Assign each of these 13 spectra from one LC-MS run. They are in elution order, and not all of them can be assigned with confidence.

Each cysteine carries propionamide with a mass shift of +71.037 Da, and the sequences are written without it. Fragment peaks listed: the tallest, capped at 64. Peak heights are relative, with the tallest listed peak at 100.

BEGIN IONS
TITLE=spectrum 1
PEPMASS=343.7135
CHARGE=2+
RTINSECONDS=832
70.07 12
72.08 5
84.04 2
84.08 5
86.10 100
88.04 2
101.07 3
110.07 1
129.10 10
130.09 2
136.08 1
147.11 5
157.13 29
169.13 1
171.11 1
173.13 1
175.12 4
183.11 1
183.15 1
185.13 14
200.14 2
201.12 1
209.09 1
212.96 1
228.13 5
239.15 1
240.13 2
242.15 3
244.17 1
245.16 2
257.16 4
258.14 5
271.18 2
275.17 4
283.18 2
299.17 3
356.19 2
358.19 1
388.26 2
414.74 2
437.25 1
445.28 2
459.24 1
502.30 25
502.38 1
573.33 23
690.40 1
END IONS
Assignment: LAGGLQK, 0.99
Fragment matches: y1 147.11; y2 275.17; y3 388.26; y4 445.28; y5 502.30; y6 573.33; b2 185.13; b3 242.15; b4 299.17; y1-H2O 129.10; y1-NH3 130.09; y2-H2O 257.16; y2-NH3 258.14; a2 157.13; a4 271.18; internal GL 171.11; internal GGL 228.13; internal GGLQ 356.19; Imm-Q-NH3 84.04; Imm-K-NH3 84.08; Imm-L/I 86.10; Imm-Q 101.07

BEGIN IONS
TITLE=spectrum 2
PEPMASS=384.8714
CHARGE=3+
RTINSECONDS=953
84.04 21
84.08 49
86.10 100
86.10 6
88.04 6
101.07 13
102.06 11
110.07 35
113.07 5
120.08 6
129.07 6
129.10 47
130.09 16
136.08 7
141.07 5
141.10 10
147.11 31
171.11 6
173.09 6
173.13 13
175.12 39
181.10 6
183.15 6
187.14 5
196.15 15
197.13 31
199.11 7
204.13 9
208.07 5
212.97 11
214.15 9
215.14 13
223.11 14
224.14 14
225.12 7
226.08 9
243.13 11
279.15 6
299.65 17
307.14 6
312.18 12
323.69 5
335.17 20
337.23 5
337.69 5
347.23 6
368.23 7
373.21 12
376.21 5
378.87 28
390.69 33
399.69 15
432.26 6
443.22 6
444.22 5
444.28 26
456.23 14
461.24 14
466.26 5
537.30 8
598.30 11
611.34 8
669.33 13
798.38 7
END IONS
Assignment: QLIEAHEQGK, 0.99
Fragment matches: y1 147.11; y2 204.13; y4 461.24; y5 598.30; y5++ 299.65; y6 669.33; y6++ 335.17; y7 798.38; y7++ 399.69; y8++ 456.23; y1-H2O 129.10; y1-NH3 130.09; y4-H2O 443.22; y7-H2O++ 390.69; b2-H2O 224.14; b2-NH3 225.12; b3-H2O 337.23; b4-H2O 466.26; b5-H2O 537.30; b6-H2O++ 337.69; a1 101.07; a2 214.15; parent-H2O+++ 378.87; internal IE-CO 215.14; internal IE 243.13; Imm-E-H2O 84.04; Imm-K-NH3 84.08; Imm-L/I 86.10; Imm-E 102.06; Imm-H 110.07

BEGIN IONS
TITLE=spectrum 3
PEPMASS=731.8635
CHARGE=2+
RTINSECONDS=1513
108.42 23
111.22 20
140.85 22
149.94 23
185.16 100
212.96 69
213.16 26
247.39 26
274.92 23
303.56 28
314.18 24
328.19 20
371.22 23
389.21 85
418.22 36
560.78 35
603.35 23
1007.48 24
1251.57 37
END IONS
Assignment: VIDQEM[Oxidation]QTIGGQK, 0.90
Fragment matches: y4 389.21; y6 603.35; y9 1007.48; b2 213.16; b3 328.19; y3-H2O 314.18; a2 185.16

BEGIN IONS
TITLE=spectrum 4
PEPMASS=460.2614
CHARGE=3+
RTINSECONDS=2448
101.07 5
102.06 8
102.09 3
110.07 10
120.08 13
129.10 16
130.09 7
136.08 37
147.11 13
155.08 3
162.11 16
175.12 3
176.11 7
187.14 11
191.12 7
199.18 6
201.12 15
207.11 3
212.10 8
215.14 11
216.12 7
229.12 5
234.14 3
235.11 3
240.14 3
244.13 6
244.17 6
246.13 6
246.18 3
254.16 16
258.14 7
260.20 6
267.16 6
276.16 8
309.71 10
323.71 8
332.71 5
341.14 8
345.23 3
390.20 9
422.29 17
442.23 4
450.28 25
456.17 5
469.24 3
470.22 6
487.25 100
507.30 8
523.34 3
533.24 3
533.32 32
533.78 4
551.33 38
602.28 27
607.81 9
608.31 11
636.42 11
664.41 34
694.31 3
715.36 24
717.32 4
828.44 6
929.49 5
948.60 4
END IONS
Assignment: RPPVTLLDPNEK, 0.99
Fragment matches: y1 147.11; y2 276.16; y3 390.20; y4 487.25; y4++ 244.13; y5 602.28; y6 715.36; y7 828.44; y8 929.49; b2 254.16; b3++ 176.11; b4 450.28; b5 551.33; b6 664.41; b6++ 332.71; y1-H2O 129.10; y1-NH3 130.09; y2-H2O 258.14; y4-H2O 469.24; y4-NH3 470.22; b5-H2O 533.32; b5-H2O++ 267.16; b6-H2O++ 323.71; a4 422.29; a5 523.34; a6 636.42; internal TL-CO 187.14; internal VT 201.12; internal PN 212.10; internal TL 215.14; internal LD 229.12; internal PNE 341.14; internal DPNE 456.17; Imm-E 102.06

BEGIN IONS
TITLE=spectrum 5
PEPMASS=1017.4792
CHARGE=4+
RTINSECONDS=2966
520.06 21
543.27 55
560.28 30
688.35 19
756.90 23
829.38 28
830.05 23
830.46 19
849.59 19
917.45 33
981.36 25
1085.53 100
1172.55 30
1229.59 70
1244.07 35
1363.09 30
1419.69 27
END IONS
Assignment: HNRPEPVSPQLSAVM[Oxidation]EDM[Oxidation]YTNGPAALGSPAQTQGQEAR, 0.60 / something else, 0.40
Fragment matches: y5 560.28; y10 1085.53; y10++ 543.27; y11 1172.55; y12 1229.59; y26++ 1363.09; b8 917.45; b14++ 756.90; b22+++ 829.38; b26++ 1419.69

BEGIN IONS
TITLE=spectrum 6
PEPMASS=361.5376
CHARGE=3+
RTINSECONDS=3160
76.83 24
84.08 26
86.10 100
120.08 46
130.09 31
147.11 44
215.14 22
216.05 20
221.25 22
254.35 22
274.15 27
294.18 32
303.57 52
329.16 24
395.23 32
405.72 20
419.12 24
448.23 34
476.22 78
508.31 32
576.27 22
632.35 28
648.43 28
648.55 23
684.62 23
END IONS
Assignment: DRGFVLTFK, 0.99
Fragment matches: y1 147.11; y2 294.18; y3 395.23; y4 508.31; b3 329.16; b4 476.22; y1-NH3 130.09; a4 448.23; internal LT 215.14; Imm-K-NH3 84.08; Imm-L/I 86.10; Imm-F 120.08

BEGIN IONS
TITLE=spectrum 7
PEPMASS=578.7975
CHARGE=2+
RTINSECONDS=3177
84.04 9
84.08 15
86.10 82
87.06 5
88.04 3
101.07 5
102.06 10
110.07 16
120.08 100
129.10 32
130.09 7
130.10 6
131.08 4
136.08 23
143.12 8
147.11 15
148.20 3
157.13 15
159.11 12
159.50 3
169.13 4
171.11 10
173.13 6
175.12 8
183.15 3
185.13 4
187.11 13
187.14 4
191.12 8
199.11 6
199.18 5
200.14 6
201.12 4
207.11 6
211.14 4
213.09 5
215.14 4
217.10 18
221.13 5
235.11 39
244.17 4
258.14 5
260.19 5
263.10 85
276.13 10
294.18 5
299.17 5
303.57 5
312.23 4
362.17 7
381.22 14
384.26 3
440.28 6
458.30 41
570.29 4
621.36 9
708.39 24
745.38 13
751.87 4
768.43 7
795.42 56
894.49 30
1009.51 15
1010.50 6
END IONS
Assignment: FDVSSYPTLK, 0.99
Fragment matches: y1 147.11; y2 260.19; y4 458.30; y5 621.36; y6 708.39; y7 795.42; y8 894.49; y9 1009.51; b2 263.10; b3 362.17; y1-H2O 129.10; y1-NH3 130.09; y4-H2O 440.28; a2 235.11; internal VS-CO 159.11; internal PT-CO 171.11; internal VS 187.11; internal TL-CO 187.14; internal PT 199.11; internal TL 215.14; Imm-K-NH3 84.08; Imm-L/I 86.10; Imm-D 88.04; Imm-F 120.08; Imm-Y 136.08

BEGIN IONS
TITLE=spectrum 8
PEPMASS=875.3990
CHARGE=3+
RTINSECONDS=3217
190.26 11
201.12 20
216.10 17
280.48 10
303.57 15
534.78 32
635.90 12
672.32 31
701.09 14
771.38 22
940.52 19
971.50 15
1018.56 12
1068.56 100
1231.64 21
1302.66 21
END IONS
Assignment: TNSAENNTANSSMAYPSIVAMASHR, 0.90
Fragment matches: y6 672.32; y7 771.38; y9 971.50; y10 1068.56; y10++ 534.78; y11 1231.64; y12 1302.66; b2 216.10; internal SI 201.12

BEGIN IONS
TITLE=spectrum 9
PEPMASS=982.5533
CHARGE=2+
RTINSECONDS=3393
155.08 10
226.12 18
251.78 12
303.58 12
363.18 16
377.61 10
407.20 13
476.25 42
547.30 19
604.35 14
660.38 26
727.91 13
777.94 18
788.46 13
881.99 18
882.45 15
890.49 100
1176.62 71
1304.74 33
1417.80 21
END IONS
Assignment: ALPQHLKPFETLLSQNK, 0.90
Fragment matches: y4 476.25; y10 1176.62; y11 1304.74; y12 1417.80; y13++ 777.94; y15++ 890.49; b5 547.30; b6 660.38; b7 788.46; y15-NH3++ 881.99; internal PQ 226.12; internal PQH 363.18

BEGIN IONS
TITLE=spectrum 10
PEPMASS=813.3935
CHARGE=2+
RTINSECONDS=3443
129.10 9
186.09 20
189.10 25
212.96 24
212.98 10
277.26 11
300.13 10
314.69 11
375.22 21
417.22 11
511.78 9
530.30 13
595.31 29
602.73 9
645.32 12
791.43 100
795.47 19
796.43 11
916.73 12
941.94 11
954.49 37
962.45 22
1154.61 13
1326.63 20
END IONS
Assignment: GGGQGDSLYPVGYLDK, 0.90
Fragment matches: y3 375.22; y5 595.31; y7 791.43; y8 954.49; y10 1154.61; b4 300.13; y1-H2O 129.10; internal GQ 186.09; internal PVGYL 530.30; internal PVGYLD 645.32

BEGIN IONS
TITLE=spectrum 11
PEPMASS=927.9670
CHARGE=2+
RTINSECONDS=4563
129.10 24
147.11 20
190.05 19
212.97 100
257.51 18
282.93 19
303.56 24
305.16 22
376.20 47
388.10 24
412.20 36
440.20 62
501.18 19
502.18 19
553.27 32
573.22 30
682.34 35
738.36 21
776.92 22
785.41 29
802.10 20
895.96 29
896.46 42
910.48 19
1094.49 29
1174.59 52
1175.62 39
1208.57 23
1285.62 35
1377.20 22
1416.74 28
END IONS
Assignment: [Acetyl]-M[Oxidation]LHLQGPQMLQMLEK, 0.99
Fragment matches: y1 147.11; y10 1174.59; y13++ 776.92; b1 190.05; b3 440.20; b4 553.27; b6 738.36; b9 1094.49; y1-H2O 129.10; y11-NH3 1285.62; b3-CH4SO 376.20; a3 412.20; parent-CH4SO++ 895.96; parent-CH4SO++ M+1 896.46

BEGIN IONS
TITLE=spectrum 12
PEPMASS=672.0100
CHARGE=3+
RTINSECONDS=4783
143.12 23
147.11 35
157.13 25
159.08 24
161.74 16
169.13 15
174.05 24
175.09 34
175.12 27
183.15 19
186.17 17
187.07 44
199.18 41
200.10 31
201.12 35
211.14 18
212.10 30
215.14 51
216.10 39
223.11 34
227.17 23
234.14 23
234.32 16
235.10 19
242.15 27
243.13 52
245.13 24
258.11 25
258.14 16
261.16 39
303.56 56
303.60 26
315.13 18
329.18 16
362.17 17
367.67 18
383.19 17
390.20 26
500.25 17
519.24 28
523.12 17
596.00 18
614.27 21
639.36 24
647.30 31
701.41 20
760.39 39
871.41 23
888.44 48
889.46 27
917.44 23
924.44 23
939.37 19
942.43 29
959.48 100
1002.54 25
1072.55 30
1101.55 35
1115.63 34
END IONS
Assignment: GEAQDLLSQIAQLQEENK, 0.99
Fragment matches: y1 147.11; y2 261.16; y3 390.20; y4 519.24; y5 647.30; y6 760.39; y7 888.44; y8 959.48; y9 1072.55; b2 187.07; b3 258.11; b6 614.27; b9 942.43; y7-NH3 871.41; b9-H2O 924.44; a2 159.08; internal AQD 315.13; internal LSQ 329.18

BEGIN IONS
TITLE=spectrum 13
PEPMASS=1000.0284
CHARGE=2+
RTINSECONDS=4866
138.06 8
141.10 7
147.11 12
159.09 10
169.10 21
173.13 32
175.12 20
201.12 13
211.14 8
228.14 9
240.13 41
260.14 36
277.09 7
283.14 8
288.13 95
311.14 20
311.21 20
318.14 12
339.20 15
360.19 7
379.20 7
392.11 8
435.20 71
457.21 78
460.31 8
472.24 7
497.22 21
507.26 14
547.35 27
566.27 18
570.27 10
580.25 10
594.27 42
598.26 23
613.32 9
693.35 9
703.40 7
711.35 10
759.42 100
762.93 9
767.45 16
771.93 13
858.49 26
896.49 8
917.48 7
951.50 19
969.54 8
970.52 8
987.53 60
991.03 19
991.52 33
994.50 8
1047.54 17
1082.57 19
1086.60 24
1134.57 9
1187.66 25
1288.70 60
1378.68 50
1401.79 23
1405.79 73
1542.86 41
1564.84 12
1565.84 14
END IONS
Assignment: TWFYITTVEVPDSSILK, 0.99
Fragment matches: y1 147.11; y4 460.31; y5 547.35; y7 759.42; y8 858.49; y9 987.53; y10 1086.60; y12 1288.70; y13 1401.79; y14 1564.84; b2 288.13; b3 435.20; b4 598.26; b5 711.35; y9-NH3 970.52; b4-H2O 580.25; b8-H2O 994.50; a2 260.14; a4 570.27; parent-H2O++ 991.03; internal TV-CO 173.13; internal TV 201.12; internal FY-CO 283.14; internal FY 311.14; internal WFY 497.22; internal PDSSIL 613.32; Imm-W 159.09; parent-H2O++ M+1 991.52; y14 M+1 1565.84

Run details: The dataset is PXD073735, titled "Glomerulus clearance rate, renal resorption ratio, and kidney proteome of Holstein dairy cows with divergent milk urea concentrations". Sample organism: Bos taurus. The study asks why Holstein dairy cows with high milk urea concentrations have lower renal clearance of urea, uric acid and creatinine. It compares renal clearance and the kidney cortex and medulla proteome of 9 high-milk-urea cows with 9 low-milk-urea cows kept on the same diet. Recorded for this sample: strain: German Holstein; material: kidney cortex and medulla; medium: total mixed ration, 15% crude protein. Cleavage enzyme: trypsin. Data were collected on Q Exactive HF.